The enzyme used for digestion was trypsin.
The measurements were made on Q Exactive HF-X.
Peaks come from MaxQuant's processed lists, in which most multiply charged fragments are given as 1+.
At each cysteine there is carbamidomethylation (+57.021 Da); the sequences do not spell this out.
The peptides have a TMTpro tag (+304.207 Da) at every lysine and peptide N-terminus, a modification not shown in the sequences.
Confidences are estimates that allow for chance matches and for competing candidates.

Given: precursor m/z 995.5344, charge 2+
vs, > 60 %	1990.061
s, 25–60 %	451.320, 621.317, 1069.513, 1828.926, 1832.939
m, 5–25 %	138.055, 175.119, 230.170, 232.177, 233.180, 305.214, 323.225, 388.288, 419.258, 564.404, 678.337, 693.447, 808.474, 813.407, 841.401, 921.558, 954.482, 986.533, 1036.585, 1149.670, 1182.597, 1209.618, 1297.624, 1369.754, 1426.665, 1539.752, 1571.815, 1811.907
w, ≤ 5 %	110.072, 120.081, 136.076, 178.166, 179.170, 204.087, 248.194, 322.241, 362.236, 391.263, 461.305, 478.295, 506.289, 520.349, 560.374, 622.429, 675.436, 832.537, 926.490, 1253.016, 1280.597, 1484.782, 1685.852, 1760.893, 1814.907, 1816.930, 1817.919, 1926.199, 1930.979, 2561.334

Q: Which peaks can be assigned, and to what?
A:
* 451.320 = y1
* 564.404 = y2
* 693.447 = y3
* 808.474 = y4
* 921.558 = y5
* 1036.585 = y6
* 1149.670 = y7
* 1369.754 = y9
* 1484.782 = y10
* 1571.815 = y11
* 419.258 = b1
* 506.289 = b2
* 621.317 = b3
* 678.337 = b4
* 841.401 = b5
* 954.482 = b6
* 1069.513 = b7
* 1182.597 = b8
* 1297.624 = b9
* 1426.665 = b10
* 1539.752 = b11
* 675.436 = y3-H2O
* 1280.597 = b9-NH3
* 391.263 = a1
* 478.295 = a2
* 813.407 = a5
* 926.490 = a6
* 986.533 = prec-H2O++
* 1990.061 = prec
* 136.076 = Y immonium
* 305.214 = cleaved tag

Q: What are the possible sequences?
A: NSDGYIDLDELK - confident

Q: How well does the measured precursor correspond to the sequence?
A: Taking 995.5349 as the calculated m/z, the error equals -0.5 ppm.

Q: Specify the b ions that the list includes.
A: b1, b2, b3, b4, b5, b6, b7, b8, b9, b10 and b11.

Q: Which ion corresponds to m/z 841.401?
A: The annotation at m/z 841.401 is b5, which stands for the first 5 residues (NSDGY), charge 1+.

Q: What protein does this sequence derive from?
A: Calglandulin (TNNC1, A0A9F2R9L1), residues 107 to 118.